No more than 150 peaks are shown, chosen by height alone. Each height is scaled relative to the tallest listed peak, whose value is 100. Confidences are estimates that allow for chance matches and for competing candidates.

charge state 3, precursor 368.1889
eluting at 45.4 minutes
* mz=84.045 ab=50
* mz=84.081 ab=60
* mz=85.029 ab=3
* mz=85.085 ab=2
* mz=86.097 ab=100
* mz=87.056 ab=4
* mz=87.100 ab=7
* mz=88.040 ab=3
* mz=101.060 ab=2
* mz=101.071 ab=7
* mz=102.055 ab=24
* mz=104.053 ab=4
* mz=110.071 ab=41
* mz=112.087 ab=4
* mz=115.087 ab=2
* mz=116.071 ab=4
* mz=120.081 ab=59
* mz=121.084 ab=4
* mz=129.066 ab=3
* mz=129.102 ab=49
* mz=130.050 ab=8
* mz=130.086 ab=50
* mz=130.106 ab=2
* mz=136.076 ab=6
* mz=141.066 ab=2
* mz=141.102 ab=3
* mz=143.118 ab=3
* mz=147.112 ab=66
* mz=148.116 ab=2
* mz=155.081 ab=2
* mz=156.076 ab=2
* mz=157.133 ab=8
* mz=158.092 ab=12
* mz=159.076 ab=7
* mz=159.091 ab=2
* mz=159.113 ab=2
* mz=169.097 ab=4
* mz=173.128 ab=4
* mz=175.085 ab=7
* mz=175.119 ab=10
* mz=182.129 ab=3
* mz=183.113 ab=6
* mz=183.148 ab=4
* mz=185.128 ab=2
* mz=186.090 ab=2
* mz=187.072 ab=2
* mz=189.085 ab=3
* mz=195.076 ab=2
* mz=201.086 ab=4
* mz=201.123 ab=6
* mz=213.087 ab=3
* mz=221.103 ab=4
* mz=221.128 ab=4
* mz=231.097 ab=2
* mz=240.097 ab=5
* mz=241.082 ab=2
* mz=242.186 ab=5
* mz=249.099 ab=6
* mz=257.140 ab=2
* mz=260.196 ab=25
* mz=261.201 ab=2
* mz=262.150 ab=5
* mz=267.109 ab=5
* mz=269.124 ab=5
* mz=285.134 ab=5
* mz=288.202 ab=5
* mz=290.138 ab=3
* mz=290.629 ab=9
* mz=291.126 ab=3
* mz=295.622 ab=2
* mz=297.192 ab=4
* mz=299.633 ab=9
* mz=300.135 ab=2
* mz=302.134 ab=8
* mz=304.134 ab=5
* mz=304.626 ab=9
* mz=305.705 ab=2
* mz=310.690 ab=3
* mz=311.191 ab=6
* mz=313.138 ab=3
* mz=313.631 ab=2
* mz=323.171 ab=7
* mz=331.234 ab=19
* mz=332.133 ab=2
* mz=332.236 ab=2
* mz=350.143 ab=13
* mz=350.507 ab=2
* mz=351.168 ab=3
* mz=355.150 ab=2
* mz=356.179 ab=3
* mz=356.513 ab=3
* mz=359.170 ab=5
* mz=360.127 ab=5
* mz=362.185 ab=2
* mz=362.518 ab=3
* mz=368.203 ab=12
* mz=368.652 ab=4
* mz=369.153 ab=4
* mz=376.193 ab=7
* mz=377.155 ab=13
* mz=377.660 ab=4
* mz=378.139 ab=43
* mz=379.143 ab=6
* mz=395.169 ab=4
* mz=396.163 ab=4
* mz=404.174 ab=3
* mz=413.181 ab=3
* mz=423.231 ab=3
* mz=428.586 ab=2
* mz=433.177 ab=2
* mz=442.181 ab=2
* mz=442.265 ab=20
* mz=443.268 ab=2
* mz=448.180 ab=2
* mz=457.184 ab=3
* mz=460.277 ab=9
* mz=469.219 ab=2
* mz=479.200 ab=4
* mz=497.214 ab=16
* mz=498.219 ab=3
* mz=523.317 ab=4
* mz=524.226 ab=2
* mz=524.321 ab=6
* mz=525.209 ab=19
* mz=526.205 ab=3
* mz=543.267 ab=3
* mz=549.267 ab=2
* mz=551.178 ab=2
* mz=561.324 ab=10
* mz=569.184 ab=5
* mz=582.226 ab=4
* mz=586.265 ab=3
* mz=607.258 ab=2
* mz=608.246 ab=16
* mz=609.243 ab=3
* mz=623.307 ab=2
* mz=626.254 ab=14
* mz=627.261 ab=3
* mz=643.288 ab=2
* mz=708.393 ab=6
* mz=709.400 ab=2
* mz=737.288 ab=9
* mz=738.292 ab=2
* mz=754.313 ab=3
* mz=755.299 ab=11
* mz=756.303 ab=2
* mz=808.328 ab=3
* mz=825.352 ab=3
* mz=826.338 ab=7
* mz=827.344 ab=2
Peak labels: 84.045 imm E-H2O, 84.081 imm K-NH3, 85.085 imm K-NH3 13C, 86.097 imm L/I, 87.100 imm L/I 13C, 101.071 a1, 102.055 imm E, 110.071 imm H, 120.081 imm F, 121.084 imm F 13C, 129.102 y1-H2O, 130.086 y1-NH3, 130.106 y1-H2O 13C, 147.112 y1, 148.116 y1 13C, 157.133 internal AL-CO, 185.128 internal AL, 201.086 internal EA, 213.087 internal TE-H2O, 231.097 internal TE, 240.097 b2-H2O, 241.082 b2-NH3, 242.186 y2-H2O, 249.099 internal EH-H2O, 257.140 internal HF-CO, 260.196 y2, 261.201 y2 13C, 267.109 internal EH, 285.134 internal HF, 302.134 internal TEA, 313.138 b5-H2O²⁺, 313.631 b5-NH3²⁺, 331.234 y3, 332.236 y3 13C, 362.185 p-H2O³⁺, 362.518 p-H2O³⁺ 13C, 377.155 b3-H2O, 378.139 b3-NH3, 379.143 b3-NH3 13C, 395.169 b3, 413.181 b7-H2O²⁺, 423.231 y7²⁺, 442.265 y4-H2O, 443.268 y4-H2O 13C, 460.277 y4, 524.226 b4-H2O, 525.209 b4-NH3, 561.324 y5, 626.254 b5-NH3, 627.261 b5-NH3 13C, 643.288 b5, 708.393 y6, 709.400 y6 13C, 754.313 b6-H2O, 755.299 b6-NH3, 756.303 b6-NH3 13C, 825.352 b7-H2O, 826.338 b7-NH3, 827.344 b7-NH3 13C
Sequence: QEHFTEALK
Match confidence: near certain, 99%
PTMs: none; Formula: C49H75N13O16; Share of listed intensity explained: 67%; Bonds covered: 7 of 8; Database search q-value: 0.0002; From protein: ATPase family gene 2 protein homolog B (Afg2b, A0A7N9VSG0); Location: 711-719; Observed mass: 1101.545 Da; Order taken from the database: Q1-E2

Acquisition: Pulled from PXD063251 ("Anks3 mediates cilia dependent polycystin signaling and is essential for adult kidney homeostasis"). This one is from Mus musculus. Experimental condition: strain: Pkd1 flox/flox; Pax8rtTA; TetOCre; material: primary kidney cell culture; extract: anti-Anks3 immunoprecipitate, 75 kDa gel band. The protease used was trypsin. MS instrument: Q Exactive Plus.